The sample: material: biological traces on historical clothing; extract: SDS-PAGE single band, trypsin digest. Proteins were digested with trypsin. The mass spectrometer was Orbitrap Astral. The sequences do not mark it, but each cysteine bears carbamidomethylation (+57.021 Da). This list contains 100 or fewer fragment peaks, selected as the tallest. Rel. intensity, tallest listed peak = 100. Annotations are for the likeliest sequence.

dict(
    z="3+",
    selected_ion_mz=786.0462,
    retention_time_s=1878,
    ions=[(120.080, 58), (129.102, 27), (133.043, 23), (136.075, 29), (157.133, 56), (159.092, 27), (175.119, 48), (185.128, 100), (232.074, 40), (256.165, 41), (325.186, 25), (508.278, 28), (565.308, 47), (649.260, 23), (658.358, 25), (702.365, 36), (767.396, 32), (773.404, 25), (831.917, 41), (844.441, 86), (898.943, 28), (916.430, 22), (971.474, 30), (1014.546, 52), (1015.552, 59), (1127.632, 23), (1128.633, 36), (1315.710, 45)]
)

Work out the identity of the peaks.
y1	175.119
y5	565.308
y6	702.365
y7	773.404
y8	844.441
y10	1014.546
y11	1127.632
y13	1315.710
y13²⁺	658.358
y15²⁺	767.396
y16²⁺	831.917
b2	185.128
b3	256.165
a2	157.133
internal AC	232.074
Imm-F	120.080
Imm-C(cam)	133.043
Imm-Y	136.075
y10 iso1	1015.552

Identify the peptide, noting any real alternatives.
LAACFMESMSTLGIAAHGYGIR [very high]

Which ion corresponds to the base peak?
The ion at m/z 185.128 is b2, corresponding to the first 2 residues (LA), charge 1+.

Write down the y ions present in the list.
y1, y5, y6, y7, y8, y10, y11, y13, y15 and y16.